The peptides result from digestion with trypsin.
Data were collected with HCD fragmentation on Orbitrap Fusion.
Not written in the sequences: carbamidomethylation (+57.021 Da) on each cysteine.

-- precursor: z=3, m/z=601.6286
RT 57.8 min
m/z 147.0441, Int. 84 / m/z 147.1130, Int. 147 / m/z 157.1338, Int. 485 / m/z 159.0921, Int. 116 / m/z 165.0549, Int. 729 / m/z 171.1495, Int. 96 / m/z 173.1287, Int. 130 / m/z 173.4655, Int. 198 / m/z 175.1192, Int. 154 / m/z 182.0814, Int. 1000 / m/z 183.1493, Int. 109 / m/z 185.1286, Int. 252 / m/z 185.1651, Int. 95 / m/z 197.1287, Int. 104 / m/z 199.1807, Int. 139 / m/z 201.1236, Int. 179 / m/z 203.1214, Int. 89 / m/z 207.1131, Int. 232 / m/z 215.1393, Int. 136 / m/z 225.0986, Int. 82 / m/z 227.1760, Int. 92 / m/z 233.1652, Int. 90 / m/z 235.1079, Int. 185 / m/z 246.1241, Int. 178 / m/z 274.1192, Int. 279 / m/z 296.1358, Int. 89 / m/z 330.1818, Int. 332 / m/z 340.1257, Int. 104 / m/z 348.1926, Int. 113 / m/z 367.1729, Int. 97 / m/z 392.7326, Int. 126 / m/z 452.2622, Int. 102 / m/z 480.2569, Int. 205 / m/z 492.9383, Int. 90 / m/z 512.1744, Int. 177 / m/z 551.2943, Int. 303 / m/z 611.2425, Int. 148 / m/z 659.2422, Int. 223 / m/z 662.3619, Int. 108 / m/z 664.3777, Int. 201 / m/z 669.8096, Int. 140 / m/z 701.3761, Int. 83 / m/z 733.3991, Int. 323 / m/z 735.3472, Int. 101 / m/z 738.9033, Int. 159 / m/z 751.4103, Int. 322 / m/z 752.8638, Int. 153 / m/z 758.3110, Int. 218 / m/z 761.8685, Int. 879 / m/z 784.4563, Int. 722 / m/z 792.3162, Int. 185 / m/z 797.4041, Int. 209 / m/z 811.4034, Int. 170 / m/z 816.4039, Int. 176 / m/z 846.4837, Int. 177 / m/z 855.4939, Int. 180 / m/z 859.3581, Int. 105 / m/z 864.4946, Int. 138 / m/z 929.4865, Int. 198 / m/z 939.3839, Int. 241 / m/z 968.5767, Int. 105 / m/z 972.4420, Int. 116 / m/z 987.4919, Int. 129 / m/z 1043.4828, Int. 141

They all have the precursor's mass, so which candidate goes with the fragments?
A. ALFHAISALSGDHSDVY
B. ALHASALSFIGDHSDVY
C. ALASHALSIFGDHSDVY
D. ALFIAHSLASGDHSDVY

The answer is C. Matched fragment ions of the b and y series: 5 for A, 9 for B, 11 for C and 5 for D.

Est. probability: 0.99
Fragment ions: a_2 = 157.1338, y_1 = 182.0814, b_2 = 185.1286, int(ASH) = 296.1358, int(SIF-H2O) = 330.1818, int(DHS) = 340.1257, int(SIF) = 348.1926, int(ASHA) = 367.1729, a_5 = 452.2622, b_5 = 480.2569, b_6 = 551.2943, b_7 = 664.3777, b_8-H2O = 733.3991, b_8 = 751.4103, b_15-H2O²⁺ = 752.8638, b_15²⁺ = 761.8685, y_7 = 792.3162, b_16²⁺ = 811.4034, b_9-H2O = 846.4837, b_9 = 864.4946, y_8 = 939.3839